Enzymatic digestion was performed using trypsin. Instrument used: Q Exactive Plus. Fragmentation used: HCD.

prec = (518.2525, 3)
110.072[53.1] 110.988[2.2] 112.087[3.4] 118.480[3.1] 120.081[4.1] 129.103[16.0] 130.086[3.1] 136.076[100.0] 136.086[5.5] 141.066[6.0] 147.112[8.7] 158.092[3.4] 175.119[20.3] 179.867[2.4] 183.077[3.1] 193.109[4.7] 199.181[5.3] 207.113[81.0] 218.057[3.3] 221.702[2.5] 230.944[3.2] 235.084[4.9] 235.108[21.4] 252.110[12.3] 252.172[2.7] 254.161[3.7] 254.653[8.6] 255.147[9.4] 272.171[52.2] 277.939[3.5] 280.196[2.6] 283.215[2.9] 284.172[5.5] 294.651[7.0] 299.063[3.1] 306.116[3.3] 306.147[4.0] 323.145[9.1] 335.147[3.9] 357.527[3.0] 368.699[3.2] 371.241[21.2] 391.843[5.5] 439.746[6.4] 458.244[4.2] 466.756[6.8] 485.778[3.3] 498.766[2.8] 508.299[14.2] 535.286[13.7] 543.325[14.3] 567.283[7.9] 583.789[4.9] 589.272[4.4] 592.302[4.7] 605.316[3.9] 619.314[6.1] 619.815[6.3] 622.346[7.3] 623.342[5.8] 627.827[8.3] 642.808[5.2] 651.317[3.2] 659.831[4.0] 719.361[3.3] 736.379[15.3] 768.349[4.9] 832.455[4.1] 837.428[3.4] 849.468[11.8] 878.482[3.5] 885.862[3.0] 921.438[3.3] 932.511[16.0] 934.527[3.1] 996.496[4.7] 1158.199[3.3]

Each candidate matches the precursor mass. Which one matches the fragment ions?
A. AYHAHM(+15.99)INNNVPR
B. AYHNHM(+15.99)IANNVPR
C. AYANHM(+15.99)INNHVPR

C, namely AYANHM(+15.99)INNHVPR.

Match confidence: 0.99
Fragment assignments: y1 at 175.119, y2 at 272.171, y3 at 371.241, y4 at 508.299, y4++ at 254.653, y5 at 622.346, y6 at 736.379, y6++ at 368.699, y7 at 849.468, y8 at 996.496, y8++ at 498.766, y9++ at 567.283, y11++ at 659.831, b2 at 235.108, b3 at 306.147, y1-NH3 at 158.092, y2-H2O at 254.161, y2-NH3 at 255.147, y5-NH3 at 605.316, y6-NH3 at 719.361, y7-NH3 at 832.455, y8-CH4SO at 932.511, y8-CH4SO++ at 466.756, y9-CH4SO++ at 535.286, y11-CH4SO++ at 627.827, y11-NH3++ at 651.317, a2 at 207.113, internal NH at 252.110, internal ANH at 323.145, imm H at 110.072, imm R-NH3 at 112.087, imm Y at 136.076